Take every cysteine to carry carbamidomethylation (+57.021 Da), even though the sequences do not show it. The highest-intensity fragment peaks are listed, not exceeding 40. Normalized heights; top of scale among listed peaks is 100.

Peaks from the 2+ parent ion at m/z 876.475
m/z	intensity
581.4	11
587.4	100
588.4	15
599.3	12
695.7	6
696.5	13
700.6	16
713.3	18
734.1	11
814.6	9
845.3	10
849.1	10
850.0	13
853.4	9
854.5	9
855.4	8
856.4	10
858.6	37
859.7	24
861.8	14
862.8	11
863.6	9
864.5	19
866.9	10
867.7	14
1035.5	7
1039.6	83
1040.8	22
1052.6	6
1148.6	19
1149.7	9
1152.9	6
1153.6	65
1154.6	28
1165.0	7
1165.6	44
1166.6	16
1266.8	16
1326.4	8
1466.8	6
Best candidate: VWSLINPQNLPSIDR
Posterior probability: 0.99
Close rivals: none
Mods: none
Formula: C79H126N22O23
Theoretical neutral mass: 1750.9366 Da
Cleavages seen: 7 of 14
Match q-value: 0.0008
Neutral mass: 1750.935 Da
Residues whose order the peaks leave open: V1-W2, S3-L4, P7-Q8, P11-R15
Labelled peaks: 587.4 -> y5; 700.6 -> y6; 814.6 -> y7; 1039.6 -> y9; 1153.6 -> y10; 1266.8 -> y11; 1466.8 -> y13; 734.1 -> y13^2+; 599.3 -> b5; 713.3 -> b6; 1052.6 -> b9; 1165.6 -> b10; 581.4 -> b5-H2O; 696.5 -> b6-NH3; 1035.5 -> b9-NH3; 1148.6 -> b10-NH3; 867.7 -> precursor-H2O^2+; 588.4 -> y5 13C; 1040.8 -> y9 13C; 1149.7 -> b10-NH3 13C; 1154.6 -> y10 13C; 1166.6 -> b10 13C

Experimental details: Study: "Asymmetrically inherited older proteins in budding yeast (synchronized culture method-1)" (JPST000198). The sample analysed here came from Saccharomyces cerevisiae. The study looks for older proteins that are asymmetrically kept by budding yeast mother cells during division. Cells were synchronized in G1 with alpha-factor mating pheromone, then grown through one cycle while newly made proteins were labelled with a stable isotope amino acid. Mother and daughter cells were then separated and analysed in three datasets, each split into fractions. Conditions of this sample: material: daughter cells; treatment: alpha-factor synchronization; time: one cell cycle after G1 release; fraction: fraction 10. Proteolysis was carried out with trypsin. The data come from LTQ Orbitrap. Fragment masses are of low resolution, good to about 0.5 m/z.